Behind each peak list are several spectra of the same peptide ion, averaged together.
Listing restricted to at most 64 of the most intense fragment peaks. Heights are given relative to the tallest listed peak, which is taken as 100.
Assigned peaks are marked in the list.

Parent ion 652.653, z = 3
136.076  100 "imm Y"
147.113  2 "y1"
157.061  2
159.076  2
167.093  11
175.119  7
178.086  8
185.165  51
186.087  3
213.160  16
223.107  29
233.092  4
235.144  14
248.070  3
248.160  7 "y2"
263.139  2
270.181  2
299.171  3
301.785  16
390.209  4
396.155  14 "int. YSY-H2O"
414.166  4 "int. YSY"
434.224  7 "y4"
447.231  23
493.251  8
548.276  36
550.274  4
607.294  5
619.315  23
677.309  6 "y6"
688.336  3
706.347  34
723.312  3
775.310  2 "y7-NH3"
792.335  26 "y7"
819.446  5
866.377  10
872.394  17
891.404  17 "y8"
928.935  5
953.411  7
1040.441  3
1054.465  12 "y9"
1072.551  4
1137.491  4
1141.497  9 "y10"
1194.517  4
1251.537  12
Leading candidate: AQRPAKYSYVDENGETK
Posterior probability: 99%
Lower-ranked matches: n/a
PTMs: none; Chemical formula: C84H130N24O30; Calculated monoisotopic mass: 1954.9385 Da; Cleavages seen: 8 of 16; Organism: Escherichia coli

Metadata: This one is from Escherichia coli. Fragmentation mode: HCD.